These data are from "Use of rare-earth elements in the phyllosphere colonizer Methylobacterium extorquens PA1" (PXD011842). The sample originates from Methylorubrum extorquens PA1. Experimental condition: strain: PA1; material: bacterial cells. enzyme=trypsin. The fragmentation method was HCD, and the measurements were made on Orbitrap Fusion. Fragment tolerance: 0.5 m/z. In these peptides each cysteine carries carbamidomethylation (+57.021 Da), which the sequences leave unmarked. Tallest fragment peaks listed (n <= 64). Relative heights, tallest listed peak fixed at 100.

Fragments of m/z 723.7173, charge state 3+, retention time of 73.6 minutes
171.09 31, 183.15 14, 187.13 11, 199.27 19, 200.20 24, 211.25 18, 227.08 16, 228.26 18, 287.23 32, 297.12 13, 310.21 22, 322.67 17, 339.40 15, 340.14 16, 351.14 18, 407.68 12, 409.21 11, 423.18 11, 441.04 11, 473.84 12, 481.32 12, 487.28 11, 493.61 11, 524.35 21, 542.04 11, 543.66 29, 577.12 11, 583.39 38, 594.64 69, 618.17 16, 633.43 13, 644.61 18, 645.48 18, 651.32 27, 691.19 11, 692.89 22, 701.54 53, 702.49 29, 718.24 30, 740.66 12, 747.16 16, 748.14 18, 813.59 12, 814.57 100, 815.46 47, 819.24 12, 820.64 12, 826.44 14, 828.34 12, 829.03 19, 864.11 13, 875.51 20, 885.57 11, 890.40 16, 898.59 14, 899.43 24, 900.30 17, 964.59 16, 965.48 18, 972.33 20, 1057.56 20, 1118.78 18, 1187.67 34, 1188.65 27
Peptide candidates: {"QVEANPETLPEFLGPPKFR": "99%"}
Modifications: none; Molecular formula: C100H153N25O29; Monoisotopic mass: 2168.1266 Da; Matched intensity: 39%; Backbone bonds with an ion: 6 of 18; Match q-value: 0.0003
Matched peaks:
| m/z | ion |
|---|---|
| 644.61 | y5 |
| 814.57 | y7 |
| 1187.67 | y10 |
| 594.64 | y10^2+ |
| 651.32 | y11^2+ |
| 543.66 | y14^3+ |
| 228.26 | b2 |
| 211.25 | b2-NH3 |
| 340.14 | b3-NH3 |
| 524.35 | b5-H2O |
| 964.59 | b9-H2O |
| 200.20 | a2 |
| 701.54 | y6 or y12^2+ |
| 815.46 | y7 isotope |
| 1188.65 | y10 isotope |